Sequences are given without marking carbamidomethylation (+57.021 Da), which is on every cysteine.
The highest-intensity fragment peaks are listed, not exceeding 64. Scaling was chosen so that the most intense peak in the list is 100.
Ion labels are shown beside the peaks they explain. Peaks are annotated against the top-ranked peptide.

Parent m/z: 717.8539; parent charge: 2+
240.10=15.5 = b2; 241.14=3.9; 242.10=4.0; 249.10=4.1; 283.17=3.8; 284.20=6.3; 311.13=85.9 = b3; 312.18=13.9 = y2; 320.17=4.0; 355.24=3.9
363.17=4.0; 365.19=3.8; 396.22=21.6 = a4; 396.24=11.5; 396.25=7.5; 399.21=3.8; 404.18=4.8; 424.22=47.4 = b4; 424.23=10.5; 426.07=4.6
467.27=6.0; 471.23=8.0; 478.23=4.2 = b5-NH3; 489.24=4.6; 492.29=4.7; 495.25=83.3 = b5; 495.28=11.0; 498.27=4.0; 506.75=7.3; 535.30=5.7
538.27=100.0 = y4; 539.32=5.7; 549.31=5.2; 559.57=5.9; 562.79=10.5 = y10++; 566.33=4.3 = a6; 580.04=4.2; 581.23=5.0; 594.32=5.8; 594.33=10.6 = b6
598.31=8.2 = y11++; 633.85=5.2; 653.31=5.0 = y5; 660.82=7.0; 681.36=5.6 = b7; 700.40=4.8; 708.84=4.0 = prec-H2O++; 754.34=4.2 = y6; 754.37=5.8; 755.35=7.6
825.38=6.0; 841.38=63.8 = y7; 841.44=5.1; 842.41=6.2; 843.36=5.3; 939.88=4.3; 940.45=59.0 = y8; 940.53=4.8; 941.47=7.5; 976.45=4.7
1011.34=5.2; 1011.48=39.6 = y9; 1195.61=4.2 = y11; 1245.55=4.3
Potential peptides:
1. [-17.0265]-QQALAVSTDPEHR, probability 99%
Modified residues: cyclisation to pyroglutamate on the N-terminus | Formula: C60H95N19O22 | Calculated mass: 1433.6899 Da | Precursor error: +2.3 ppm | Bond coverage: 9 of 12 | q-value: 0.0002

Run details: Recorded for this sample: extract: PBS wash with protease inhibitors. Protease used: trypsin. Mass spectrometer used: timsTOF Pro.